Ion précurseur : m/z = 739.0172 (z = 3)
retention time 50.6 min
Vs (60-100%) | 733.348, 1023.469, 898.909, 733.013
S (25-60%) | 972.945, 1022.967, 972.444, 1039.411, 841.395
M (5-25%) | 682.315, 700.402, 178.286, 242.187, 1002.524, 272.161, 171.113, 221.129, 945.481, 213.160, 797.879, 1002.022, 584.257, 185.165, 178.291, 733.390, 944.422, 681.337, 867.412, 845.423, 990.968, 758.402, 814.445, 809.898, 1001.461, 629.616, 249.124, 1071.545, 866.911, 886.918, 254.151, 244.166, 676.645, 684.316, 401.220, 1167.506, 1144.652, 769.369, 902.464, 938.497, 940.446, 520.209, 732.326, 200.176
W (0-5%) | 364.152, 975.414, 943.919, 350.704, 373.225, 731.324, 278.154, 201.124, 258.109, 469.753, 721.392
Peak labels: y2 = 278.154; y9 = 1039.411; y9++ = 520.209; y10 = 1167.506; y10++ = 584.257; y12++ = 684.316; y14++ = 769.369; y15++ = 797.879; y16++ = 841.395; y17++ = 898.909; y18++ = 972.444; y19++ = 1022.967; y19+++ = 682.315; b2 = 171.113; b3 = 272.161; y9-CH4SO = 975.414; y17-CH4SO++ = 866.911; y18-CH4SO++ = 940.446; y19-CH4SO++ = 990.968; b3-H2O = 254.151; b4-H2O = 401.220; a3 = 244.166; parent-H2O+++ = 733.013; parent-NH3+++ = 733.348; int IS = 201.124; int TF-CO = 221.129; int IK = 242.187; int TF = 249.124; int TFD = 364.152; y17-CH4SO++ M+1 = 867.412; y18++ M+1 = 972.945; y19++ M+1 = 1023.469
Likeliest peptide: GLTFDSGGISIKPSEGM(+15.99)DEMK
Conf.: 90%
Alternative assignments: GLTFDSGGISIKPSEGMDEM(+15.99)K - 5%
Too few site-determining ions to place the modification firmly.
Modified residues: oxidation on M17
Formula: C93H151N23O35S2
Calculated monoisotopic mass: 2214.0184 Da
Precursor mass error: +5.1 ppm
Intensity explained: 72%
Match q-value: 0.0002
Precursor neutral mass: 2214.030 Da
Residues the ladder does not order: G1-L2, G8-I9, S10-I11, P13-E19, M20-K21

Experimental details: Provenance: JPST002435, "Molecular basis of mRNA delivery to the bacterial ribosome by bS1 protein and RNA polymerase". Organism(s): Escherichia coli. Sample conditions: fraction: peptide SEC fraction 8. The protease here was trypsin. Spectra from Orbitrap Fusion Lumos, fragmentation method HCD.